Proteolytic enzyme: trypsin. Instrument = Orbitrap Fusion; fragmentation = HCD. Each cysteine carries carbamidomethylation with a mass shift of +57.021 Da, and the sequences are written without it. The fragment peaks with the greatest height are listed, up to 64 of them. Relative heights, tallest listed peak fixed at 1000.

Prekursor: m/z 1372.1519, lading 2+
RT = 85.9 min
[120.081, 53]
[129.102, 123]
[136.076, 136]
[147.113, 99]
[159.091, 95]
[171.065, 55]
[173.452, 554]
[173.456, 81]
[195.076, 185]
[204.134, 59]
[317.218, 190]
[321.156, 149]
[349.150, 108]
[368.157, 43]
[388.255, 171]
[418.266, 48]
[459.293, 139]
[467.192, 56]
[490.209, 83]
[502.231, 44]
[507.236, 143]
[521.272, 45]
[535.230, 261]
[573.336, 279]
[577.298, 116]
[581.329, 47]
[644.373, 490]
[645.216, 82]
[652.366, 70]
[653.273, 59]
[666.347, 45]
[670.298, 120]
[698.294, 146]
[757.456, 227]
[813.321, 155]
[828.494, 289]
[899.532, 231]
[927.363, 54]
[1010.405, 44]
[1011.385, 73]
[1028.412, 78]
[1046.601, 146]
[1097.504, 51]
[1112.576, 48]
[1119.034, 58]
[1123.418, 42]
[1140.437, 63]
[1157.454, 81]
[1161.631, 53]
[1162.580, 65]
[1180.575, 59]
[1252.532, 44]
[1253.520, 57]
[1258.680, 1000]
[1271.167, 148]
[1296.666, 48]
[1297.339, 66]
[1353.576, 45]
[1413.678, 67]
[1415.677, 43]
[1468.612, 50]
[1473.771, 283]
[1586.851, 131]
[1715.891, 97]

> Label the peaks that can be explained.
- 147.113: y(1)
- 317.218: y(3)
- 388.255: y(4)
- 459.293: y(5)
- 573.336: y(6)
- 644.373: y(7)
- 757.456: y(8)
- 828.494: y(9)
- 899.532: y(10)
- 1046.601: y(11)
- 1161.631: y(12)
- 1258.680: y(13)
- 1473.771: y(15)
- 1586.851: y(16)
- 1715.891: y(17)
- 349.150: b(4)
- 535.230: b(5)
- 698.294: b(6)
- 813.321: b(7)
- 927.363: b(8)
- 1028.412: b(9)
- 1157.454: b(10)
- 129.102: y(1)-H2O
- 1010.405: b(9)-H2O
- 1011.385: b(9)-NH3
- 1140.437: b(10)-NH3
- 1252.532: b(11)-H2O
- 1253.520: b(11)-NH3
- 1353.576: b(12)-H2O
- 1468.612: b(13)-NH3
- 321.156: a(4)
- 507.236: a(5)
- 670.298: a(6)
- 502.231: PDFAA internal
- 120.081: immonium F
- 136.076: immonium Y
- 159.091: immonium W

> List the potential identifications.
AGGYWYDNTELTNPDFAAIANAAGIK - 0.99

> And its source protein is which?
Pyruvate dehydrogenase [ubiquinone] (poxB, A0AA86AM35, Sulfurospirillum multivorans), residues 474 to 499.

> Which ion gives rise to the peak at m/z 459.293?
m/z 459.293 is assigned as y(5), that is, the last 5 residues (AAGIK), charge 1+.

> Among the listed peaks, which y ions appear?
y1, y3, y4, y5, y6, y7, y8, y9, y10, y11, y12, y13, y15, y16 and y17.

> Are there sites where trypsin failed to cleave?
Missed cleavages: none.